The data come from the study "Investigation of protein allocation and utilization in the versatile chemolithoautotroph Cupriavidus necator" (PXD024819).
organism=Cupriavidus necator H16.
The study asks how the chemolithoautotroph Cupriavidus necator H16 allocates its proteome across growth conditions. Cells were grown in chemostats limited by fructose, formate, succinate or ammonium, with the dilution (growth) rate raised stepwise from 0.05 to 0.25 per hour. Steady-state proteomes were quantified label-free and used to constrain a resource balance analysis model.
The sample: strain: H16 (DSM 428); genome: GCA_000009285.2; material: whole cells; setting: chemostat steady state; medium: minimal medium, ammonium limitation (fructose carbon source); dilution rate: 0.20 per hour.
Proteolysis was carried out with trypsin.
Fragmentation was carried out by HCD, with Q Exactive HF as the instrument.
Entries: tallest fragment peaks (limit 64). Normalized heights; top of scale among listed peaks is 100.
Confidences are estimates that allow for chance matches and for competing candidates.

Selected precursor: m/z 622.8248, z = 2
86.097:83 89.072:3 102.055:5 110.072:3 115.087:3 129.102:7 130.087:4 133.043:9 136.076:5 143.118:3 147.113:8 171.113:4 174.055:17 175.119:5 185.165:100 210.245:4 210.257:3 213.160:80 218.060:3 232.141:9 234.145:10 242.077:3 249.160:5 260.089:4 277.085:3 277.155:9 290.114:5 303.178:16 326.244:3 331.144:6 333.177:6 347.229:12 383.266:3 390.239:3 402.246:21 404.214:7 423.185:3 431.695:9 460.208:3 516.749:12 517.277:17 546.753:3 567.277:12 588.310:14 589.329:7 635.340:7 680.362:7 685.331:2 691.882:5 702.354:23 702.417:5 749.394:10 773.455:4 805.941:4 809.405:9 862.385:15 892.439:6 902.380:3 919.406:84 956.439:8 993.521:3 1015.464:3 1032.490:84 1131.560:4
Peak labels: 175.119 y1, 232.141 y2, 303.178 y3, 402.246 y4, 517.277 y5, 588.310 y6, 702.354 y7, 862.385 y8, 431.695 y8^2, 919.406 y9, 460.208 y9^2, 1032.490 y10, 516.749 y10^2, 1131.560 y11, 213.160 b2, 326.244 b3, 383.266 b4, 685.331 y7-NH3, 423.185 y8-NH3^2, 902.380 y9-NH3, 1015.464 y10-NH3, 185.165 a2, 143.118 int(LG-CO), 171.113 int(LG), 218.060 int(GC(cam)), 331.144 int(LGC(cam)), 86.097 Imm-L/I, 133.043 Imm-C(cam)
Assignment: IVLGC(cam)NADVAGR [almost certain]
Mods: carbamidomethylation on C5
Monoisotopic mass: 1243.6343 Da
Error: +0.6 ppm
Share of listed intensity explained: 74%
Cleavages seen: 11 of 11
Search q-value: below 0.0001
From protein: UDP-glucose 6-dehydrogenase (ugd, Q0KDH2)
Taxon: Cupriavidus necator
Observed mass: 1243.635 Da
Order not fixed by the main ion series: none